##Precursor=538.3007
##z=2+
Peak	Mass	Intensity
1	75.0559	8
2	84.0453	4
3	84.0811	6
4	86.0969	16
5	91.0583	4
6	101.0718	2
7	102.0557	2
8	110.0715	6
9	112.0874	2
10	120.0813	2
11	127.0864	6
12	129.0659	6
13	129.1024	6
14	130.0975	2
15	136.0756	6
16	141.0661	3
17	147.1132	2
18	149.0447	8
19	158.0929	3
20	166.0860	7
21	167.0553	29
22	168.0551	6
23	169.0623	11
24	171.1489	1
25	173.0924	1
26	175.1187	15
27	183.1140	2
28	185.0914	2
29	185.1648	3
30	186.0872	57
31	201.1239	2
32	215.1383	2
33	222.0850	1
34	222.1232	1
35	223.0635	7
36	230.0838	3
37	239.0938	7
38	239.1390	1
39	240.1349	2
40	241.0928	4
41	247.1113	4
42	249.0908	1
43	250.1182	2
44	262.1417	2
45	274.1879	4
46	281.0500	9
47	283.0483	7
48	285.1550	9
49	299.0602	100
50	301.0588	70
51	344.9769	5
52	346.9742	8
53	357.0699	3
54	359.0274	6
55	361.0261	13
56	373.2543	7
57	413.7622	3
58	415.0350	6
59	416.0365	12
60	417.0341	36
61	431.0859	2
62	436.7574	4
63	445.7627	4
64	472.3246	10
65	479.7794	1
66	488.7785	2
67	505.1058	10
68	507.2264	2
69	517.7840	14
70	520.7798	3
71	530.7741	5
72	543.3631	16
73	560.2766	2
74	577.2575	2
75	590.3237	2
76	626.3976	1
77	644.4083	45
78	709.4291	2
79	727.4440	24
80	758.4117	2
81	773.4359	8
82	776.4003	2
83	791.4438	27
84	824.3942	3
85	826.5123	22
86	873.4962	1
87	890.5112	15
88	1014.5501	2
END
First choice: GQVM(+15.99)TAVVVR
How sure: 99%
Other possibilities: none
Elemental formula: C45H82N14O14S
Share of listed intensity explained: 37%
Cleavages seen: 8 of 9
Source protein: Large ribosomal subunit protein uL14 (rplN, Q9HWE5)
Residues: 55-64
Species: Pseudomonas aeruginosa
Measured neutral mass: 1074.587 Da
Residues whose order the peaks leave open: G1-Q2
Peak assignments:
175.1187 → y(1)
274.1879 → y(2)
373.2543 → y(3)
472.3246 → y(4)
543.3631 → y(5)
644.4083 → y(6)
791.4438 → y(7)
890.5112 → y(8)
445.7627 → y(8)^2
186.0872 → b(2)
285.1550 → b(3)
626.3976 → y(6)-18
727.4440 → y(7)-64
773.4359 → y(7)-18
826.5123 → y(8)-64
413.7622 → y(8)-64^2
436.7574 → y(8)-18^2
169.0623 → b(2)-17
158.0929 → a(2)
84.0453 → imm(Q-17)
101.0718 → imm(Q)
112.0874 → imm(R-17)

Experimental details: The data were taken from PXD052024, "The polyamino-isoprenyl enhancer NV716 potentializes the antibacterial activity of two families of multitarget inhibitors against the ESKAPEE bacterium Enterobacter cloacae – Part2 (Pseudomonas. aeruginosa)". The sample was prepared from Pseudomonas aeruginosa BWHPSA046. The sample: strain: PAO1; material: total cell lysate; extract: streptavidin enrichment of desthiobiotin-clicked proteins. Cleaved with trypsin. MS instrument: Q Exactive Plus. Where isotope peaks gave a fragment's charge, it was converted to its singly charged m/z.